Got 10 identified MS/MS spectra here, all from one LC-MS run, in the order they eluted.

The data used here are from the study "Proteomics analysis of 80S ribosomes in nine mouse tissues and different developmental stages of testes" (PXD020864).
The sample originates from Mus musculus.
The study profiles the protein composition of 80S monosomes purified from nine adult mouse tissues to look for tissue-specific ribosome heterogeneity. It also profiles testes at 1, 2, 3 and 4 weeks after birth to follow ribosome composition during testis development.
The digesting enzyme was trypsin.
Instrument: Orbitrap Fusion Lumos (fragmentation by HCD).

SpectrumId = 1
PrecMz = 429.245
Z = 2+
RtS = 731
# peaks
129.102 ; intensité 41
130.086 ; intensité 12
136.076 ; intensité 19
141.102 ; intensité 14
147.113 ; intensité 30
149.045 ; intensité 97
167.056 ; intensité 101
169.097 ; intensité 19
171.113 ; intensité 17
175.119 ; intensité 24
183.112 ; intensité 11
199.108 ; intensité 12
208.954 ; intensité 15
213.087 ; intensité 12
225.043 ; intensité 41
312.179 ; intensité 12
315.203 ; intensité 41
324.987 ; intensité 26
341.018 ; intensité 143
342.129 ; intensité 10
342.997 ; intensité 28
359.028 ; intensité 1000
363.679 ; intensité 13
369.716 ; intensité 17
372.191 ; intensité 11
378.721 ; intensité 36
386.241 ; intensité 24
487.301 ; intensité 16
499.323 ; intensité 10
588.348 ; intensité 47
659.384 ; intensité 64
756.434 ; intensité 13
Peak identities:
mz,ion
171.113,a2
175.119,y1
199.108,b2
369.716,y7-H2O²⁺
378.721,y7²⁺
487.301,y4
588.348,y5
659.384,y6
756.434,y7
Matches:
1. TPATQAIR, 0.90
PTMs: none | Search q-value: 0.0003 | Residues the ladder does not order: Q5-I7

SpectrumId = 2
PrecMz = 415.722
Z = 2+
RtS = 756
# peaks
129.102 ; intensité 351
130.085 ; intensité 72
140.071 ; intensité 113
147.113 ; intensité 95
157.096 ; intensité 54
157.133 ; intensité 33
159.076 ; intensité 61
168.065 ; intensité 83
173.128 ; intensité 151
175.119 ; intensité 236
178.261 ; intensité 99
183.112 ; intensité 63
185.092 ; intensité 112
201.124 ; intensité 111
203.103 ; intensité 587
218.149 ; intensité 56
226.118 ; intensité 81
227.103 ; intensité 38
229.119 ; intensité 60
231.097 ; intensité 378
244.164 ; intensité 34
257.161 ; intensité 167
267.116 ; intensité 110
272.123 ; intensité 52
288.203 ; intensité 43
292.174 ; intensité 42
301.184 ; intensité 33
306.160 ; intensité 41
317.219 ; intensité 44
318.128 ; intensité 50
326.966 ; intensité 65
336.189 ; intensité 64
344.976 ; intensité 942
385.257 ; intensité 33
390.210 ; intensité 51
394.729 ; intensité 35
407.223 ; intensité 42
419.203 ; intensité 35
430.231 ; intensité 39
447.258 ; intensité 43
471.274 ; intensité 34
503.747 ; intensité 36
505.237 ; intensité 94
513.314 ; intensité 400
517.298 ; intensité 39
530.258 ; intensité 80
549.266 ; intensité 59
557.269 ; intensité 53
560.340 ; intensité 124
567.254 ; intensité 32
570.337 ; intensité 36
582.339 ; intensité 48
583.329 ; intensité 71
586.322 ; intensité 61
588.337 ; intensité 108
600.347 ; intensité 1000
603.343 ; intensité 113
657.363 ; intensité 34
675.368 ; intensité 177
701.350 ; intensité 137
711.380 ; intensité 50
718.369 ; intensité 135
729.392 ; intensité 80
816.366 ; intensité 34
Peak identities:
mz,ion
175.119,y1
203.103,a2
231.097,b2
257.161,y4²⁺
288.203,y2
318.128,b3
513.314,y4
582.339,y5-H2O
600.347,y5
711.380,y6-H2O
729.392,y6
Matches:
1. TESPQLR, 0.90
PTMs: none | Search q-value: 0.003 | Residues the ladder does not order: P4-Q5

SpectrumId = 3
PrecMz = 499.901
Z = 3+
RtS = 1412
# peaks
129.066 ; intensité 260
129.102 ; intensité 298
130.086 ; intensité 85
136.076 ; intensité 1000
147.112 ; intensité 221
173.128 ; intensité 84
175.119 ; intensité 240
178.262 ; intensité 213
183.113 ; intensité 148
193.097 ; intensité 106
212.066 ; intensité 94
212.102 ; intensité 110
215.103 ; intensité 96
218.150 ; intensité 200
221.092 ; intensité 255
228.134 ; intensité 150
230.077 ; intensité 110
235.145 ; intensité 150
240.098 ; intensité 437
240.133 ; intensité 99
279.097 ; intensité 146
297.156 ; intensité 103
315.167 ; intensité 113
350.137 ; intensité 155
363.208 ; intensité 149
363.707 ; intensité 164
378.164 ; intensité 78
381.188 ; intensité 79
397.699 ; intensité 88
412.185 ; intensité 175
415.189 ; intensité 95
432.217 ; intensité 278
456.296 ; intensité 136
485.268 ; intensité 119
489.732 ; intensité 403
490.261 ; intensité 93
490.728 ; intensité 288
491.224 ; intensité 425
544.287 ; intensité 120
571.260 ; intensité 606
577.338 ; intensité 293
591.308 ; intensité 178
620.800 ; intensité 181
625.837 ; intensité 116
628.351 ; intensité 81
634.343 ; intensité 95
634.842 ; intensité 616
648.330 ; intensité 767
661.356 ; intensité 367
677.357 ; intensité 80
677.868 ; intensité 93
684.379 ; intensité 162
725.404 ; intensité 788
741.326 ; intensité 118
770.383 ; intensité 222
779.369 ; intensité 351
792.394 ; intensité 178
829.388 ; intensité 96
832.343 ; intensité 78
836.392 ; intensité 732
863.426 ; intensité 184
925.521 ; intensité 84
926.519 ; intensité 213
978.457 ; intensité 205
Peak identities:
mz,ion
129.102,y1-H2O
130.086,y1-NH3
136.076,immonium Y
147.112,y1
218.150,y2
240.098,b2-H2O
297.156,GEK-H2O internal
315.167,GEK internal
350.137,YDA internal
378.164,VYD internal
432.217,y8²⁺
489.732,y9²⁺
571.260,y10²⁺
620.800,y11²⁺
661.356,y6
792.394,y7
863.426,y8
978.457,y9
Matches:
1. EQVYDAMGEKEAK, 0.99
PTMs: none | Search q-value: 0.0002 | Residues the ladder does not order: E1-Q2, G8-E11
Probable co-eluting peptide: YGMGTSVER, charge 2, m/z 500.23; its peaks: y1 175.119, b2 221.092, y4 490.261, y5 591.308, y6 648.330, y7 779.369, y8 836.392

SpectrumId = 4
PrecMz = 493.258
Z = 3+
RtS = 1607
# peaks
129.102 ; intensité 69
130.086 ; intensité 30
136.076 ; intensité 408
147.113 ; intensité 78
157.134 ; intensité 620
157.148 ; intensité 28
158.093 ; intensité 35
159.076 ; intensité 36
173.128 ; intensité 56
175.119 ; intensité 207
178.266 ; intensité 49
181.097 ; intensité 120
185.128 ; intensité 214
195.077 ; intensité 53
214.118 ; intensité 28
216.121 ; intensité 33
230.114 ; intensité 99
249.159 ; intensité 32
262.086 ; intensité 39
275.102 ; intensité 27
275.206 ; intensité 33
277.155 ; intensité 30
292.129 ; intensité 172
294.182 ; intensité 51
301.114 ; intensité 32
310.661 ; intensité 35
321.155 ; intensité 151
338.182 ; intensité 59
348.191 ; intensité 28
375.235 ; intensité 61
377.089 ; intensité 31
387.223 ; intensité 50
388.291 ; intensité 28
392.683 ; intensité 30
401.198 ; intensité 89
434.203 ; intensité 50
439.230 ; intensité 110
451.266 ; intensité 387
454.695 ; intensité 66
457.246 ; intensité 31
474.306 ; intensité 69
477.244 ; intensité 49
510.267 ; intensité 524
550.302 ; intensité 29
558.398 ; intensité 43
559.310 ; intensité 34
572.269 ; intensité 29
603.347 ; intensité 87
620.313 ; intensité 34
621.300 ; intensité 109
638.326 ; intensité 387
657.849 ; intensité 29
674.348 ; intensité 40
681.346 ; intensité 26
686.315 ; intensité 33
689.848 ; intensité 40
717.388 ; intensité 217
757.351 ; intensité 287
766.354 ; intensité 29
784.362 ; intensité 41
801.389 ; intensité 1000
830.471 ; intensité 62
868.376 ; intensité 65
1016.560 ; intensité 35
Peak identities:
mz,ion
129.102,y1-H2O
130.086,y1-NH3
147.113,y1
214.118,b2
275.206,y2
388.291,y3
550.302,y10-H2O²⁺
558.398,y5
559.310,y10²⁺
657.849,y12-CH4SO²⁺
689.848,y12²⁺
1016.560,y9
Matches:
1. VNM(ox)TAEEEGLLKK, 0.90
PTMs: oxidation on M3 | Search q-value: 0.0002 | Residues the ladder does not order: A5-E8, G9-L10

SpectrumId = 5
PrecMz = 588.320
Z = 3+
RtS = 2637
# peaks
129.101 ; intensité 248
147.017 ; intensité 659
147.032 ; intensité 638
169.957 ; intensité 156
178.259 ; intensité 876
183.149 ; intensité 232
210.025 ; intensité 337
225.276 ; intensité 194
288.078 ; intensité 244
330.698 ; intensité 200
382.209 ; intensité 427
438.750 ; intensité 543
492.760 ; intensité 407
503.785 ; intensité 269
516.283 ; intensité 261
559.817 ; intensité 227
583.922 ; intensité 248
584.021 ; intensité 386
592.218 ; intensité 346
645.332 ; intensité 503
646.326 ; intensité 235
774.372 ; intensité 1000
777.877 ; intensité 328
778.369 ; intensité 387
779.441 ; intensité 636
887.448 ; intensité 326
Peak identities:
mz,ion
438.750,b8²⁺
492.760,y8²⁺
516.283,y4
559.817,b10²⁺
645.332,y5
774.372,y6
779.441,b7
887.448,y7
Matches:
1. AKSHLELPLEENLNR, 0.90
PTMs: none | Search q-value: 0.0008 | Residues the ladder does not order: A1-L7, N12-R15

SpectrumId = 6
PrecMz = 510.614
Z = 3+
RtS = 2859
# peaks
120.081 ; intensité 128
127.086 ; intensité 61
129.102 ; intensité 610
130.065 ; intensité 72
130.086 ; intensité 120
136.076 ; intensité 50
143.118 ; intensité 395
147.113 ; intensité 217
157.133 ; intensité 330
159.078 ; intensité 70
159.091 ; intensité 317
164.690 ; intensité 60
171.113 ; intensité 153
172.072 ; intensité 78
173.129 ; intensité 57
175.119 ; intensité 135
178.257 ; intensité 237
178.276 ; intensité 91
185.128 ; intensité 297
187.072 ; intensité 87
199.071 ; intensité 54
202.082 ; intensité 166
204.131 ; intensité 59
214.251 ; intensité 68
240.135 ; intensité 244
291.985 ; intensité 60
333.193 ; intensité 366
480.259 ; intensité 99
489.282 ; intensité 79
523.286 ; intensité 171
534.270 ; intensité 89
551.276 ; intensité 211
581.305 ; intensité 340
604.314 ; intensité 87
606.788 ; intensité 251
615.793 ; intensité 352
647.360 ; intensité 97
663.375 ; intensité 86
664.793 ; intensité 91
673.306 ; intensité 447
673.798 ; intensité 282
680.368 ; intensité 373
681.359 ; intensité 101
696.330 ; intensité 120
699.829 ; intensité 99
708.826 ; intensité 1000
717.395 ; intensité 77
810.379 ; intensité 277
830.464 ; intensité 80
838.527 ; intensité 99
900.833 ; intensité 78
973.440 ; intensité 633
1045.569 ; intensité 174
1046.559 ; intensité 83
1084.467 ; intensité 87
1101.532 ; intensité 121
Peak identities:
mz,ion
143.118,a2
171.113,b2
175.119,y1
240.135,b3-H2O
489.282,y4
523.286,y9²⁺
581.305,b6-H2O
604.314,y5
680.368,y12²⁺
717.395,y6
830.464,y7
1045.569,y9
Matches:
1. AVSNINTLLDKADR, 0.99
PTMs: none | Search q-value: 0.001 | Residues the ladder does not order: A1-V2, S3-I5, N6-T7, K11-D13

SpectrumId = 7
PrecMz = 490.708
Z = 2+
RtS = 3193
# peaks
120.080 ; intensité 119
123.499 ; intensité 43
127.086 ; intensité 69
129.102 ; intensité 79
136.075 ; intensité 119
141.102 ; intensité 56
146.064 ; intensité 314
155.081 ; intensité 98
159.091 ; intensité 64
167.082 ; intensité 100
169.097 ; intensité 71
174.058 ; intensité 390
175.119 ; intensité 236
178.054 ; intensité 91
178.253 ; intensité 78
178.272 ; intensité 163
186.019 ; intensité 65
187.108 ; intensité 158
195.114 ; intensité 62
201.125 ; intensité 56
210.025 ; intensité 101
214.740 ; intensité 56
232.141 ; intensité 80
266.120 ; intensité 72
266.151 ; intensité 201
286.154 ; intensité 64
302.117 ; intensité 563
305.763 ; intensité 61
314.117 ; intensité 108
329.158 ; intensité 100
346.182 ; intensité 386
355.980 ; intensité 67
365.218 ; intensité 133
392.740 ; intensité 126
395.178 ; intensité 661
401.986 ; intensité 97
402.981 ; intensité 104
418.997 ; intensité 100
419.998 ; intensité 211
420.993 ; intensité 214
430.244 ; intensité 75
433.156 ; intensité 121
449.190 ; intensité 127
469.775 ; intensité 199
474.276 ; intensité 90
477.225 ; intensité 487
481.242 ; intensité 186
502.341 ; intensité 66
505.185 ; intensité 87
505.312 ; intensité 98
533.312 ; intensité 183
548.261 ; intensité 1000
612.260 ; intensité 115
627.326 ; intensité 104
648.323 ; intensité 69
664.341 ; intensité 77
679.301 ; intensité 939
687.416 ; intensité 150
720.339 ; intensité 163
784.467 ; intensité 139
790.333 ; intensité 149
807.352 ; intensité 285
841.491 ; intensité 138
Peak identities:
mz,ion
146.064,a1
174.058,b1
175.119,y1
232.141,y2
266.120,y5-NH3²⁺
302.117,b2
329.158,y3-NH3
346.182,y3
433.156,b3
477.225,y4
548.261,y5
679.301,y6
790.333,y7-NH3
Matches:
1. (ac)-MQMAMNGR, 0.99
PTMs: acetylation on the N-terminus | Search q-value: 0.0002 | Residues the ladder does not order: none

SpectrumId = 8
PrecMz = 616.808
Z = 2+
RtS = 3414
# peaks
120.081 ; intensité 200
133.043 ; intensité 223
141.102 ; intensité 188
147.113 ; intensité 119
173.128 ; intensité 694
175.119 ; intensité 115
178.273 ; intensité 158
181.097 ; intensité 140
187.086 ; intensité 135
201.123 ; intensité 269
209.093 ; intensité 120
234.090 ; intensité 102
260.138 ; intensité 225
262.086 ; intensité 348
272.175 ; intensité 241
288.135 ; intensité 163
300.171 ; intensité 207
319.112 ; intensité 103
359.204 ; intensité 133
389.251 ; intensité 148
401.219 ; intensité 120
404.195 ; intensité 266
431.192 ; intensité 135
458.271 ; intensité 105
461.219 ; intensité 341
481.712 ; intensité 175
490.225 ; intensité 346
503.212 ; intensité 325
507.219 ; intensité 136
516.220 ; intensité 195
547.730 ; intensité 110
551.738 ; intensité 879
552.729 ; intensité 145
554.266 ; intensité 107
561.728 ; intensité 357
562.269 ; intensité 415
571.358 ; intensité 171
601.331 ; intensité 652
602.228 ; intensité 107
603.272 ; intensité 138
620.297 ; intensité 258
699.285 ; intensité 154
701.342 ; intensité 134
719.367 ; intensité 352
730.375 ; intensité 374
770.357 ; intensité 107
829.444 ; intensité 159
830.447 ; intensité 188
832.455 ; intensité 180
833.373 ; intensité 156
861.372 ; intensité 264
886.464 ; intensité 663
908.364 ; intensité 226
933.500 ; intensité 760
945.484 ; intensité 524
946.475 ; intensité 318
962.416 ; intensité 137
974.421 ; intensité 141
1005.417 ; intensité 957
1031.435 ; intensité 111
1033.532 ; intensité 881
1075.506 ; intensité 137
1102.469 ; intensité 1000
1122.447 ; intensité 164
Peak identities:
mz,ion
133.043,immonium C(cam)
175.119,y1
260.138,a2
272.175,y2
288.135,b2
359.204,y3
458.271,y4
571.358,y5
830.447,y7
945.484,y8
Matches:
1. TWDC(cam)VLVSPR, 0.90
PTMs: carbamidomethylation on C4 | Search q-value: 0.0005 | Residues the ladder does not order: T1-W2, C4-V5
Probable co-eluting peptide: LWTLVSEQTR, charge 2, m/z 616.83; its peaks: b2 300.171, b3 401.219, y5 620.297, y6 719.367, b7 829.444, y7 832.455, y8 933.500

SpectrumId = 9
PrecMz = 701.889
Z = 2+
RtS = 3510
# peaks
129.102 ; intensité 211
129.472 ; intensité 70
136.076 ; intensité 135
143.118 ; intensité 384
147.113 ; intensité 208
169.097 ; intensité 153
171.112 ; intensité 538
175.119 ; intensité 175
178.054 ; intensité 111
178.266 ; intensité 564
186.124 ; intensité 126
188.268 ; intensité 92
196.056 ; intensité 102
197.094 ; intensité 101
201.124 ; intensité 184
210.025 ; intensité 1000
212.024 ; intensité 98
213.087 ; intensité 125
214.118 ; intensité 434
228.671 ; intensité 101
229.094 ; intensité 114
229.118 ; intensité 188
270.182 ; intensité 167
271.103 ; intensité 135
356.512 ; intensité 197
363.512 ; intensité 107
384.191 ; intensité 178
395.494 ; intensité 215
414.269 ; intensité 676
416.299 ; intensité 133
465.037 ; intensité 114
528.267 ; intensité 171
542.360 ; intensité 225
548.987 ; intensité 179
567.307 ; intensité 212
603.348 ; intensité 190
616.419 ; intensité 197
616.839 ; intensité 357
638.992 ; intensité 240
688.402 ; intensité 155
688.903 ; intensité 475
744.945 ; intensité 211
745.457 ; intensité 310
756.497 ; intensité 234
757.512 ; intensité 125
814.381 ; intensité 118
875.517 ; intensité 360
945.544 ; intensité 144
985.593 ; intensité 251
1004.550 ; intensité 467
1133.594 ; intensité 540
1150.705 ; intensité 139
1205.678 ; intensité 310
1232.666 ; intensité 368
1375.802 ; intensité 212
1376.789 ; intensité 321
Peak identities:
mz,ion
143.118,a2
171.112,b2
175.119,y1
270.182,b3
416.299,y3
528.267,b5
567.307,y9²⁺
616.419,y5
616.839,y10²⁺
875.517,y7
1004.550,y8
1133.594,y9
1232.666,y10
Matches:
1. AVVEEMQSLLKR, 0.99
PTMs: none | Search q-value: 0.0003 | Residues the ladder does not order: A1-V2, M6-Q7, S8-L9, L10-K11

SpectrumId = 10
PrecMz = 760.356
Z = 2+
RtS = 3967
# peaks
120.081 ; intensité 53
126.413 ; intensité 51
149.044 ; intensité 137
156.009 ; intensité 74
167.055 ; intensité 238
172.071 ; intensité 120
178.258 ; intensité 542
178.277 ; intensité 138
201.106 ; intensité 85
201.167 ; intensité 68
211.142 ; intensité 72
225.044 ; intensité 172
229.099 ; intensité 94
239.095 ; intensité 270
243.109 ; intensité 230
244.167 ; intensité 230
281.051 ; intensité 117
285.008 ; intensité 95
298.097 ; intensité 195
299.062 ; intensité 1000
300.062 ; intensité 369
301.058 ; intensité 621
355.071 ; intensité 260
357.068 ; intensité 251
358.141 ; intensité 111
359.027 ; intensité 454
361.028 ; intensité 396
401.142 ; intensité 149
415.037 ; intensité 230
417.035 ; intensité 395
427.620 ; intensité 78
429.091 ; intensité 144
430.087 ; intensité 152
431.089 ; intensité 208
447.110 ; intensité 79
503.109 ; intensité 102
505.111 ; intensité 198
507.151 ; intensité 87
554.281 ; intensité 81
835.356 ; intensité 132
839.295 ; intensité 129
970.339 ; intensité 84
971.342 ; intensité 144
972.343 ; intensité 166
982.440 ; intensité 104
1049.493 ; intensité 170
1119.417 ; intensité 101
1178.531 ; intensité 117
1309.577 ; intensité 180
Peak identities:
mz,ion
211.142,b2
835.356,y6
1049.493,y8
1178.531,y9
1309.577,y10
Matches:
1. IPMETLESWEER, 0.90
PTMs: none | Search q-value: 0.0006 | Residues the ladder does not order: I1-P2, T5-L6, E7-R12